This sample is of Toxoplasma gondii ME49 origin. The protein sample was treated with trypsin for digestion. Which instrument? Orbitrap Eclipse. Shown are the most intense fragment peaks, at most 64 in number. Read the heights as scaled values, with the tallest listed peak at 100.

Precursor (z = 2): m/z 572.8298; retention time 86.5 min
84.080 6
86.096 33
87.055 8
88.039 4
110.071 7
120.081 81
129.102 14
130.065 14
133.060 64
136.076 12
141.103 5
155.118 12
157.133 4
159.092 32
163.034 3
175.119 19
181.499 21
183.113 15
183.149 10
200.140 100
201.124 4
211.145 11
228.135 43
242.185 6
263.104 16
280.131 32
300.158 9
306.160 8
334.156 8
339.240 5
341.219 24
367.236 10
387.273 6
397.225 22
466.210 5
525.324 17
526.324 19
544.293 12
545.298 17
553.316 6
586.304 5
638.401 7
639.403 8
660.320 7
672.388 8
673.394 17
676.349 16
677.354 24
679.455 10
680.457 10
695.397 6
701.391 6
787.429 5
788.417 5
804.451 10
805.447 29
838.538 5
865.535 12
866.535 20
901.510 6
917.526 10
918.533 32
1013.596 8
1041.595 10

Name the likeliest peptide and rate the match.
NLIKPIWFN
Match probability: 99%

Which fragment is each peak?
y1	133.060
y2	280.131
y3	466.210
y5	676.349
y6	804.451
y7	917.526
b2	228.135
b3	341.219
b6	679.455
b7	865.535
y2-NH3	263.104
y8-NH3	1013.596
a1	87.055
a2	200.140
internal PI-CO	183.149
internal PI	211.145
internal IK	242.185
internal WF-CO	306.160
internal WF	334.156
internal IKP	339.240
internal PIW	397.225
internal KPIW	525.324
internal PIWF	544.293
immonium K-NH3	84.080
immonium L/I	86.096
immonium F	120.081
immonium W	159.092

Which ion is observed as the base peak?
For m/z 200.140, the assignment is a2: the first 2 residues (NL), charge 1+, minus CO.

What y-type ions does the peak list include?
y1, y2, y3, y5, y6 and y7.